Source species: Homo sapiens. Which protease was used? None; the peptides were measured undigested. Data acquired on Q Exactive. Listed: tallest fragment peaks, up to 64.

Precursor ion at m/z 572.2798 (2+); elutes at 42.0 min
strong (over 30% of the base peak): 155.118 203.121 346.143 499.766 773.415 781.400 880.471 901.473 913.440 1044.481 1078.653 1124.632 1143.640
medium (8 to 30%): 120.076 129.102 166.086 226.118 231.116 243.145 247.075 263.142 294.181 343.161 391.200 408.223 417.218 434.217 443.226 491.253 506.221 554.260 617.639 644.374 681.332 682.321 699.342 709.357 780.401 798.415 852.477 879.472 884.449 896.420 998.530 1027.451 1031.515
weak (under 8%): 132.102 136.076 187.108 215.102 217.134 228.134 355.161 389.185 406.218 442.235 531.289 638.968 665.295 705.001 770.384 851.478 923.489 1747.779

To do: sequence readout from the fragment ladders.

The precursor m/z of 572.2798 at charge 2+ translates to a neutral mass of 1142.545 Da.

y series | from C-terminus | start H2O + H+ (19.018):
y1 166.086: +147.068 = F
y2 294.181: +128.095 = K
y3 408.223: +114.042 = N
y5 699.342: +291.119 = a mass that would fit Q + Y
y6 798.415: +99.073 = V
y7 913.440: +115.025 = D
y8 1044.481: +131.041 = M
Subtract the last y ion from the whole peptide (MH+): 99.07 = V

b ions, from the N-terminus, starting at a proton (1.007):
b2 231.116: +230.109 = a mass that would fit E + T, or M + V
b3 346.143: +115.027 = D

Result: VMDV<291.119>NKF, incomplete where a mass is shown.

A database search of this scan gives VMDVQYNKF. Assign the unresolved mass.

291.119 = QY (calculated 291.122)
Peptide mass: 1142.543 Da (calculated).

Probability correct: 99%
Ion assignments:
ion	m/z
immonium Y	136.076
y1	166.086
a2	203.121
b2	231.116
y2	294.181
int(DVQ)	343.161
b3	346.143
y3-NH3	391.200
y3	408.223
int(DVQY)	506.221
y4-NH3	554.260
y5-NH3	682.321
y5	699.342
y6	798.415
y7-NH3	896.420
y7	913.440
y8-NH3	1027.451
y8	1044.481